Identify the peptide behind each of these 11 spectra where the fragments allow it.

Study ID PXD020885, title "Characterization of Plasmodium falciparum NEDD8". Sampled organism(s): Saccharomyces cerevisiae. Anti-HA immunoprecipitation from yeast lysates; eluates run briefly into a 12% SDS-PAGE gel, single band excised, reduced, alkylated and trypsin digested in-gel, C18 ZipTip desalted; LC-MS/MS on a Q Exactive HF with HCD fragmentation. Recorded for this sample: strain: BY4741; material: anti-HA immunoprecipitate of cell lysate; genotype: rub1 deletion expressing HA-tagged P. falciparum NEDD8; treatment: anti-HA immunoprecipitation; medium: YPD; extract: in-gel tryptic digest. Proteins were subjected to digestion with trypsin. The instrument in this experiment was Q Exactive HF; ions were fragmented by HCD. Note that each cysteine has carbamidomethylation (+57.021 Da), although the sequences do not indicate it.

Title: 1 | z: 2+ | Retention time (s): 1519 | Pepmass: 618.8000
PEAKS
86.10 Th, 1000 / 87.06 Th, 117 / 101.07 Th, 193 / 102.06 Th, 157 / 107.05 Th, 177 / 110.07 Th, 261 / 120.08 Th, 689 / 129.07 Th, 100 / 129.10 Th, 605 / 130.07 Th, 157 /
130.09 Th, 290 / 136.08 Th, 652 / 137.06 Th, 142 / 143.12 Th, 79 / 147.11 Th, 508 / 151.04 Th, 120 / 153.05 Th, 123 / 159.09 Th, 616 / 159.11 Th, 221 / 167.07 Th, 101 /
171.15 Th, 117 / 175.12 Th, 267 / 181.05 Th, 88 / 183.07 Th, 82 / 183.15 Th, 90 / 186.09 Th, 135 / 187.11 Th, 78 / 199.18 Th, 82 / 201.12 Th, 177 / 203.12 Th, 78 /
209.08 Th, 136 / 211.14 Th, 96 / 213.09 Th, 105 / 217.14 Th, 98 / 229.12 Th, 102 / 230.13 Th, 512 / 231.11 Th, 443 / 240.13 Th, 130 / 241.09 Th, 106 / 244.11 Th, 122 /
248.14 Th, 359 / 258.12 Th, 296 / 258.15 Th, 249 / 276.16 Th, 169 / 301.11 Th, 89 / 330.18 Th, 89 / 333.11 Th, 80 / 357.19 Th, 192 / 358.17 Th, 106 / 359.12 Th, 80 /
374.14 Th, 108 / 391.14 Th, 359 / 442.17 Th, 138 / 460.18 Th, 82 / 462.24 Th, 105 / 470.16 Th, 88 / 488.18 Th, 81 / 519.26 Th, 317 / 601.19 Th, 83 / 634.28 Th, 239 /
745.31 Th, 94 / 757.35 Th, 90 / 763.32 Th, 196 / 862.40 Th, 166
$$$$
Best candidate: unassigned

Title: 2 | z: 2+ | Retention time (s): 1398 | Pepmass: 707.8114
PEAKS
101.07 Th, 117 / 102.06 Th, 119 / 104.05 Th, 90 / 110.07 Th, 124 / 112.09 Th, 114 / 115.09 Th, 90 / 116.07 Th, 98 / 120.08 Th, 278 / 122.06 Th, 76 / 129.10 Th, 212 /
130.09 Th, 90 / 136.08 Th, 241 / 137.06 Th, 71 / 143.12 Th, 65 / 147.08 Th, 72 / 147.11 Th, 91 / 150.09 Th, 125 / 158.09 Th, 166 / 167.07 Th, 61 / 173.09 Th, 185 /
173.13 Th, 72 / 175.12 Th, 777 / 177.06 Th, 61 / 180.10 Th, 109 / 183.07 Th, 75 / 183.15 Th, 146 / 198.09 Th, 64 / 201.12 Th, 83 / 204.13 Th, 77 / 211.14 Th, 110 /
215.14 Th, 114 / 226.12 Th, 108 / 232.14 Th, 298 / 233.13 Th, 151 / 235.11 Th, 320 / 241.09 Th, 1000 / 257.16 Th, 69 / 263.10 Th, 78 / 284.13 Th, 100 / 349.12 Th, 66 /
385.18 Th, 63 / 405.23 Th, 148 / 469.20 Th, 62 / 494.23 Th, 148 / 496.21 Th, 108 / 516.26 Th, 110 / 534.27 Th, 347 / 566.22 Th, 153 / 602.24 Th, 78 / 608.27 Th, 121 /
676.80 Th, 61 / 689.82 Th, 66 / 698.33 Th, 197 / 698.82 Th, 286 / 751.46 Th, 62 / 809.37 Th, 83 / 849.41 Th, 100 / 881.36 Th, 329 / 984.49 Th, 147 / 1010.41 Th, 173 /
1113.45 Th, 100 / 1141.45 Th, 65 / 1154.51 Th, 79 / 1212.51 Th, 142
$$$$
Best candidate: no confident match

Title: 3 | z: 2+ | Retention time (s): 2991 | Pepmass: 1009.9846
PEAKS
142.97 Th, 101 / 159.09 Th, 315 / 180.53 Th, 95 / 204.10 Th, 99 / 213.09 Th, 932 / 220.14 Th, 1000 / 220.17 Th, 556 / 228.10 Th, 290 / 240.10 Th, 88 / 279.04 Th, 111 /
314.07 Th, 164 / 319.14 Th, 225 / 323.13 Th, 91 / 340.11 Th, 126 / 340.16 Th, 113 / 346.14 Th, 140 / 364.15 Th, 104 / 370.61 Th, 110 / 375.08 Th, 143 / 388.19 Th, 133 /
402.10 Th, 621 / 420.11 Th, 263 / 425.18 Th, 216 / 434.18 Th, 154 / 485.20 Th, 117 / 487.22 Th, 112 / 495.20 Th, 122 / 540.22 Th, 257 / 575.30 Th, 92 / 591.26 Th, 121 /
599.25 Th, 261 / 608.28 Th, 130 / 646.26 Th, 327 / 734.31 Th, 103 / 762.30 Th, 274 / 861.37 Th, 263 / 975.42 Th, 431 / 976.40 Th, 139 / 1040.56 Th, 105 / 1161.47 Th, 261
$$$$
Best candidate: not identified

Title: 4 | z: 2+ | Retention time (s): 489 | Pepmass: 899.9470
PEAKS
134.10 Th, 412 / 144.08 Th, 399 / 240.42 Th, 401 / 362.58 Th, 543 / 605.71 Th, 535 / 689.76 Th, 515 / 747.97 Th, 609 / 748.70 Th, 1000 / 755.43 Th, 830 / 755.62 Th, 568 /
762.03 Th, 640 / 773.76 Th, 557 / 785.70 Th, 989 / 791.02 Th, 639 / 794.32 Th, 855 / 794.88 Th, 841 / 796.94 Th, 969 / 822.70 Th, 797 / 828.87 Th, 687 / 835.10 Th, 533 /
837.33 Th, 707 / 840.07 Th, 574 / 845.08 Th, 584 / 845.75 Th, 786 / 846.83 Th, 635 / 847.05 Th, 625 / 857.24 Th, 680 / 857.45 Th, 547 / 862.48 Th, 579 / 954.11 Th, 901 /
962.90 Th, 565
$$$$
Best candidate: unidentified

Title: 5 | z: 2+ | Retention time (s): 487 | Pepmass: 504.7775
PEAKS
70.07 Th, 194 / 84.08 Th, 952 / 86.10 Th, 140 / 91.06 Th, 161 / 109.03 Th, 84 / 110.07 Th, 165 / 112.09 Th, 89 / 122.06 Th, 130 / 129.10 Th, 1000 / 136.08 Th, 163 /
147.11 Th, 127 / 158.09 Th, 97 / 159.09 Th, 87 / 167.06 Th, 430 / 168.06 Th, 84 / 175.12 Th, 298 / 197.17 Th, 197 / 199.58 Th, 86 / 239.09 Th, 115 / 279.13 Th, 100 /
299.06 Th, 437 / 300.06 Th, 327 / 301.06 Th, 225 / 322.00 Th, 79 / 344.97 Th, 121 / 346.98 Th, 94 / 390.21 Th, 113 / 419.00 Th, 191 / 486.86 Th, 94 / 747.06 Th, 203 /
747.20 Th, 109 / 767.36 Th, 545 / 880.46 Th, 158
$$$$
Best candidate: unidentified

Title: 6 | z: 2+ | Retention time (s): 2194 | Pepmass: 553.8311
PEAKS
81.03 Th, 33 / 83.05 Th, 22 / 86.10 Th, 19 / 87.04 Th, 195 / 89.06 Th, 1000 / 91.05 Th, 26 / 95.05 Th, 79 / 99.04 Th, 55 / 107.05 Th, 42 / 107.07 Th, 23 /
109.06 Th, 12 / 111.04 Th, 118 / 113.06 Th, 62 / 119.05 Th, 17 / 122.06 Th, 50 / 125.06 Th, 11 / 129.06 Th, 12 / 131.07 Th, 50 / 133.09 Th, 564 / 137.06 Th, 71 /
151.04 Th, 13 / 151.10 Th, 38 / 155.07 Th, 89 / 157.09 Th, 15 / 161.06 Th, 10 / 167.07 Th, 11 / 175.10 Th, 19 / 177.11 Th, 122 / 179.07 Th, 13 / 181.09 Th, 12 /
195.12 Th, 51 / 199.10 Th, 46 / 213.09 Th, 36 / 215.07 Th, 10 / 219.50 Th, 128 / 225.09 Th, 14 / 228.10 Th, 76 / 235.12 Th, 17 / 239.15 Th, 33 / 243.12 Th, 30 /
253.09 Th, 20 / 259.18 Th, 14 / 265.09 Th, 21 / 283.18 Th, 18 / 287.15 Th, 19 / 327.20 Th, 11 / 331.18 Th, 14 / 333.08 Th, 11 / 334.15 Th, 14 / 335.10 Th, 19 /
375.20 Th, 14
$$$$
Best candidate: no confident match

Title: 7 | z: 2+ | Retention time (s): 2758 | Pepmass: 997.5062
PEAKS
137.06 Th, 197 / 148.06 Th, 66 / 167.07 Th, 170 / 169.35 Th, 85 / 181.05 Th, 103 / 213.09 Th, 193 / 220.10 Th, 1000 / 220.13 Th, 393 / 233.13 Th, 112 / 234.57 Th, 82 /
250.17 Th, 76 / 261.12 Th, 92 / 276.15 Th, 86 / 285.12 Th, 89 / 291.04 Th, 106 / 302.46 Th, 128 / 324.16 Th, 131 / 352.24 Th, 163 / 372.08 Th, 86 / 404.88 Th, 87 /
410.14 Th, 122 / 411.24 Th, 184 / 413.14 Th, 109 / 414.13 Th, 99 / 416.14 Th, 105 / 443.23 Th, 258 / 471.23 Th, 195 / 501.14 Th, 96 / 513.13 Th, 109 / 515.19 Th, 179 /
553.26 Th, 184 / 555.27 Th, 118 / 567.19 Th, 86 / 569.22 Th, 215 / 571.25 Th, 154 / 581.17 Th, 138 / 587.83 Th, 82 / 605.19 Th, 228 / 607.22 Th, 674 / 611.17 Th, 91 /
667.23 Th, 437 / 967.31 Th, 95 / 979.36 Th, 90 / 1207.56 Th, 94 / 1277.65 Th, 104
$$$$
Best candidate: unidentified

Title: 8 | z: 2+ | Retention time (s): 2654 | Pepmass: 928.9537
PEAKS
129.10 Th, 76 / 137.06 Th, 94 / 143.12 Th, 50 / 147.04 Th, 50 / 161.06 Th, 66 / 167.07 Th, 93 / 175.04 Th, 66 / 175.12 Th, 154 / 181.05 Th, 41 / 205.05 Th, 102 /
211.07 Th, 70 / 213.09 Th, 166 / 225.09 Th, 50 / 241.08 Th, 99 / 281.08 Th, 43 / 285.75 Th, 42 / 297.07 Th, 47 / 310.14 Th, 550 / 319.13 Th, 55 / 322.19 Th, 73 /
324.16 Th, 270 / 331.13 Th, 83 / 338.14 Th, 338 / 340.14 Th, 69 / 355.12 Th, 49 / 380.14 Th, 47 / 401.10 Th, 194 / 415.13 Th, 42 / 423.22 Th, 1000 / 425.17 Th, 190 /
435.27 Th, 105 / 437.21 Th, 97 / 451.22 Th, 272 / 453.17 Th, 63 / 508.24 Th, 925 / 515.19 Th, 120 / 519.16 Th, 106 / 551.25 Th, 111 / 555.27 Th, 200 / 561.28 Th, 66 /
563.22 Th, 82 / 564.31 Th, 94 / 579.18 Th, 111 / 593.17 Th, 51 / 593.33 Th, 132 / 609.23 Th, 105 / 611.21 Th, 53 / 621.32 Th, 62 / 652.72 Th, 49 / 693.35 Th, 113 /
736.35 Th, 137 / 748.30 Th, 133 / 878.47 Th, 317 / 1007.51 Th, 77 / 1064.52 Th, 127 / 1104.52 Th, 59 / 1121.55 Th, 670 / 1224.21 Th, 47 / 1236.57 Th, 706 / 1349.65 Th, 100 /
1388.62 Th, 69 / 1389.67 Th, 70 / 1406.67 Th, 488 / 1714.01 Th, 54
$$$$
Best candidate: unassigned

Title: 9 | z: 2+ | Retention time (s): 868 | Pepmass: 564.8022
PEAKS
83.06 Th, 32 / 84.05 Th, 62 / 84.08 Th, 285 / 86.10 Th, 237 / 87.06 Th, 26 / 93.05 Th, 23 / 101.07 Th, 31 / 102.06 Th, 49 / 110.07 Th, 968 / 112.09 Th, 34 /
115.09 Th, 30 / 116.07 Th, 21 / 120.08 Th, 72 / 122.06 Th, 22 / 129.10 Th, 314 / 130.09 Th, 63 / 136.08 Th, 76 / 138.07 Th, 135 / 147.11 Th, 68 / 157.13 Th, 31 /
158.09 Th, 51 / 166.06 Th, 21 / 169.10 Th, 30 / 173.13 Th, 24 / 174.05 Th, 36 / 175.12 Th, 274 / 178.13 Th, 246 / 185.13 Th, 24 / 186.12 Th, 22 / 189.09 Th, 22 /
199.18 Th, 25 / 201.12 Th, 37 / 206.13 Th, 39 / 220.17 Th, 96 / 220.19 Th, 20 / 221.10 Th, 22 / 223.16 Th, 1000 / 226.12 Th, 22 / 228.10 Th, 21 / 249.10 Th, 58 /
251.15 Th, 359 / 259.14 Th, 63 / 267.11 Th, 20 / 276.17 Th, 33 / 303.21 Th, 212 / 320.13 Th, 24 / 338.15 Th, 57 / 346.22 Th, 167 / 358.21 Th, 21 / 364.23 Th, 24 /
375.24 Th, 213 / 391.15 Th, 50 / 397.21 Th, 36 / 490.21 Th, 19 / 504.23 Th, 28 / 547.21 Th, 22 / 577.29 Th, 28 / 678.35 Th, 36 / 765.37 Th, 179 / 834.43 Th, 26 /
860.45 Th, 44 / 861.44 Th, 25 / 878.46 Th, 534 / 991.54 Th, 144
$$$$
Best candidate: no reliable match

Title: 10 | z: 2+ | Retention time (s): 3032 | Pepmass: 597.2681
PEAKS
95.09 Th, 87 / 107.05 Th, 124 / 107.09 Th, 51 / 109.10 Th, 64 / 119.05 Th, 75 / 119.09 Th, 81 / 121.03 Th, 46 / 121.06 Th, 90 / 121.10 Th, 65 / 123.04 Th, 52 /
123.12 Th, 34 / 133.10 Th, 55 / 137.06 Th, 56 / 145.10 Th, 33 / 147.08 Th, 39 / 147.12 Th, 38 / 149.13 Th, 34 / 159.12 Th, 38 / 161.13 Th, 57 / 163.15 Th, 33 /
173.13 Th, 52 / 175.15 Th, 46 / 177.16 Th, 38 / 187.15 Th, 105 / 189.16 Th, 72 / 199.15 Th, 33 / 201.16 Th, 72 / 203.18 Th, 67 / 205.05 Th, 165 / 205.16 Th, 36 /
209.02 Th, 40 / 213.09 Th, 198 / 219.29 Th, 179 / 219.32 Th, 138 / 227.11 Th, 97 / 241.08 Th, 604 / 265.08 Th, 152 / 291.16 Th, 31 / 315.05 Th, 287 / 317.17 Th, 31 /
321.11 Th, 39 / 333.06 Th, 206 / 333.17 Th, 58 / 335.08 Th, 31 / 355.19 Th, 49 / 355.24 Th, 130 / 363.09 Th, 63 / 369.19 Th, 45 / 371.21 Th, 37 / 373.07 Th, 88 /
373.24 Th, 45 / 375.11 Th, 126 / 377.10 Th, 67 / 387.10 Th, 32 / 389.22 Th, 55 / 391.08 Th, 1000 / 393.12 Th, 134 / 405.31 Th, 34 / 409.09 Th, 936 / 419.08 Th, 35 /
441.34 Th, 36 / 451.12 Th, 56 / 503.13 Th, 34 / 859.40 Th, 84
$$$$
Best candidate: unknown

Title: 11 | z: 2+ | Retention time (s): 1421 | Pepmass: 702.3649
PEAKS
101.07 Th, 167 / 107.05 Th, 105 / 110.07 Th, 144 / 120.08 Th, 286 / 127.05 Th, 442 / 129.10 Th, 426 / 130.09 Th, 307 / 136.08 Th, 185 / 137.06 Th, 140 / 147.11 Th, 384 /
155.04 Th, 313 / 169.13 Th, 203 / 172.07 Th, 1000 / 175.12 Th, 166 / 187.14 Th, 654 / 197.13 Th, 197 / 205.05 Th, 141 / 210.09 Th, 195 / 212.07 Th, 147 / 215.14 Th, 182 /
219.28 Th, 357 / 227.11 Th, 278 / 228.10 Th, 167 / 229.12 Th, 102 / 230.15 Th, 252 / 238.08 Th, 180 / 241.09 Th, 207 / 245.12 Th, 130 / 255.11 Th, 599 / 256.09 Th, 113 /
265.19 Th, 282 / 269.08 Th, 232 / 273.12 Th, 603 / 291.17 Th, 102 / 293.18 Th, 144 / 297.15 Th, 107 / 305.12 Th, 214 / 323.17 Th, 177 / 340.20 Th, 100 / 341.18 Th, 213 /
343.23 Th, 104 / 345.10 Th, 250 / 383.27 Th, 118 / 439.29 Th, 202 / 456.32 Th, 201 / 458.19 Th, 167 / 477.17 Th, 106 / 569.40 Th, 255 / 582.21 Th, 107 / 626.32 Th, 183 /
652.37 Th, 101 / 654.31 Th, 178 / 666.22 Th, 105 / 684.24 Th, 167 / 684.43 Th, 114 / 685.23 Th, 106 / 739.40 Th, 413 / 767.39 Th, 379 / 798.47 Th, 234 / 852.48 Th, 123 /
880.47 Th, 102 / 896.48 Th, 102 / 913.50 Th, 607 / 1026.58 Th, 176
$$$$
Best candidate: no peptide assigned